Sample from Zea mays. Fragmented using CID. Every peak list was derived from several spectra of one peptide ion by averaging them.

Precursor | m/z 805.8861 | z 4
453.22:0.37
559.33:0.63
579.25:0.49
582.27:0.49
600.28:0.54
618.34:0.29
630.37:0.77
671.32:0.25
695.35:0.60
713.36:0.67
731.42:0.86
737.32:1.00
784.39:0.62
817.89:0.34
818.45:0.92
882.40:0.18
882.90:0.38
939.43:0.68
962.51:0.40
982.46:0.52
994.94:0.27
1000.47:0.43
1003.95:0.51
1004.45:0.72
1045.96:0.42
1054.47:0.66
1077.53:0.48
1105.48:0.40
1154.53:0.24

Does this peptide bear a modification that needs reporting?
Negative.

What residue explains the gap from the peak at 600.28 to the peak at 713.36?
Subtraction gives 113.08, which matches the residue mass of leucine or isoleucine (L/I) (113.08).

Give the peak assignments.
559.33: y5; 630.37: y6; 731.42: y7; 818.45: y8; 962.51: y10; 1077.53: y11; 817.89: y16++; 882.40: y17++; 939.43: y18++; 1003.95: y19++; 1054.47: y20++; 1154.53: y22++; 600.28: b5; 713.36: b6; 784.39: b7; 1000.47: b9; 994.94: y19-H2O++; 1045.96: y20-NH3++; 453.22: b4-H2O; 582.27: b5-H2O; 695.35: b6-H2O; 982.46: b9-H2O; 882.90: y17++ 13C; 1004.45: y19++ 13C

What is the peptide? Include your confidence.
ELVEEIAESLTENEDKEGQDGSSTAGLLEK
Estimated confidence: 0.99
Competing matches: -

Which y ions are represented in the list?
y5, y6, y7, y8, y10, y11, y16, y17, y18, y19, y20 and y22.

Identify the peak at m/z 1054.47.
m/z 1054.47 corresponds to y20++, i.e. the last 20 residues (TENEDKEGQDGSSTAGLLEK), charge 2+.

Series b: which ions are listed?
b5, b6, b7 and b9.